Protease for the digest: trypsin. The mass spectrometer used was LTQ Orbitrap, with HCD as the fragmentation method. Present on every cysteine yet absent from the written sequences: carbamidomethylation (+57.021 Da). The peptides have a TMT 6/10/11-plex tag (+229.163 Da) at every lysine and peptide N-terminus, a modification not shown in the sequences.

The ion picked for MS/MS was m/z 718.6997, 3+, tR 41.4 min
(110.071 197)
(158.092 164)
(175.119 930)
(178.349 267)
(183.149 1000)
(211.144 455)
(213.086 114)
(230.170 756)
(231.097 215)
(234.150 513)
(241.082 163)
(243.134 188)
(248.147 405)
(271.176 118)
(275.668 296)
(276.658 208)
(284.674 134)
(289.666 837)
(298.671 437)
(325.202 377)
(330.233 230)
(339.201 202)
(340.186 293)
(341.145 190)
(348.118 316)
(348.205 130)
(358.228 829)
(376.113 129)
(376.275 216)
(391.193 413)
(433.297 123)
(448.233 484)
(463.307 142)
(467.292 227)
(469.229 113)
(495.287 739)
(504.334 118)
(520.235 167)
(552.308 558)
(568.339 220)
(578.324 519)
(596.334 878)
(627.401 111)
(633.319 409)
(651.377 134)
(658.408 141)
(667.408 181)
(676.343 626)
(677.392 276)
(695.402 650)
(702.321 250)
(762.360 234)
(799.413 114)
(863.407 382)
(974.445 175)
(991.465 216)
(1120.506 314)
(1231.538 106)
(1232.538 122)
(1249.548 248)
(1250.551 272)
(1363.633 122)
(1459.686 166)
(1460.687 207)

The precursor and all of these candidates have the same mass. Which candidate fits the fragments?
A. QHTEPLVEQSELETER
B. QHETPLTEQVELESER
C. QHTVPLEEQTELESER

QHTVPLEEQTELESER, candidate C. The counts of b and y ions that match are 9 for A, 8 for B and 17 for C.

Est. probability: 0.99
What each peak is:
y1: 175.12
y3: 391.19
y4: 520.24
y5: 633.32
y6: 762.36
y7: 863.41
y8: 991.47
y9: 1120.51
y10: 1249.55
y12: 1459.69
b1: 358.23
b2: 495.29
b2^2: 248.15
b3: 596.33
b3^2: 298.67
b4: 695.40
b4^2: 348.21
y1-17: 158.09
y8-17: 974.45
y10-18: 1231.54
b3-18: 578.32
b3-18^2: 289.67
b4-18: 677.39
b4-18^2: 339.20
a1: 330.23
a2: 467.29
a3: 568.34
a4: 667.41
internal PL-28: 183.15
internal PL: 211.14
internal TE-18: 213.09
internal TE: 231.10
internal LE: 243.13
internal PLE: 340.19
internal PLEE: 469.23
immonium H: 110.07
whole tag: 230.17
y10-18+i: 1232.54
y10+i: 1250.55
y12+i: 1460.69